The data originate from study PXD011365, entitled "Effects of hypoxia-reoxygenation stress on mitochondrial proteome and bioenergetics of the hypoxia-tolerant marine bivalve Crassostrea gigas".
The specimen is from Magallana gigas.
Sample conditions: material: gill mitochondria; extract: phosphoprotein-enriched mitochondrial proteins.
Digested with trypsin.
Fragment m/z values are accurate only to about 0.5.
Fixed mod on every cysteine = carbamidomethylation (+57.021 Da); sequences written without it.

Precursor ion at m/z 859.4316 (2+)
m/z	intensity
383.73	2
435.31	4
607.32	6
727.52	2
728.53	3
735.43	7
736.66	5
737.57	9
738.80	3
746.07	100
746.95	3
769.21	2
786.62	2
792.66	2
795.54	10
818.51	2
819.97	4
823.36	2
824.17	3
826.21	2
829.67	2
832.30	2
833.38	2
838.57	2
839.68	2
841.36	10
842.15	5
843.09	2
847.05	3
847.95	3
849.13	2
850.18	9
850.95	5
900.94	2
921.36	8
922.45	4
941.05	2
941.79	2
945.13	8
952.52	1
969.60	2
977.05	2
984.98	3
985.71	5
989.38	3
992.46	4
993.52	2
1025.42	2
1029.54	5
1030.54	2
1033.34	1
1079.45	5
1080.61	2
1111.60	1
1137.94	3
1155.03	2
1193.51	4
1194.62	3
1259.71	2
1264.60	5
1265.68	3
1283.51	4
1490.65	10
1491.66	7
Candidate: KVPEANSAWQGDFIR
Estimated confidence: fairly high, 90%
Runners-up: none close
Modified residues: none | Precursor error: -5.7 ppm | Share of listed intensity explained: 59% | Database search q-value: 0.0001 | Neutral mass: 1716.849 Da
Ion assignments:
383.73	2	none
435.31	4	y(3)
607.32	6	y(5)
727.52	2	none
728.53	3	none
735.43	7	y(6)
736.66	5	none
737.57	9	none
738.80	3	none
746.07	100	y(13)++
746.95	3	none
769.21	2	none
786.62	2	none
792.66	2	none
795.54	10	y(14)++
818.51	2	none
819.97	4	none
823.36	2	none
824.17	3	none
826.21	2	none
829.67	2	none
832.30	2	none
833.38	2	none
838.57	2	none
839.68	2	none
841.36	10	none
842.15	5	none
843.09	2	none
847.05	3	none
847.95	3	none
849.13	2	none
850.18	9	precursor-H2O++
850.95	5	none
900.94	2	none
921.36	8	y(7)
922.45	4	y(7) iso1
941.05	2	none
941.79	2	none
945.13	8	none
952.52	1	none
969.60	2	none
977.05	2	none
984.98	3	none
985.71	5	none
989.38	3	none
992.46	4	y(8)
993.52	2	y(8) iso1
1025.42	2	none
1029.54	5	none
1030.54	2	none
1033.34	1	none
1079.45	5	y(9)
1080.61	2	y(9) iso1
1111.60	1	none
1137.94	3	none
1155.03	2	none
1193.51	4	y(10)
1194.62	3	y(10) iso1
1259.71	2	none
1264.60	5	y(11)
1265.68	3	none
1283.51	4	b(12)
1490.65	10	y(13)
1491.66	7	y(13) iso1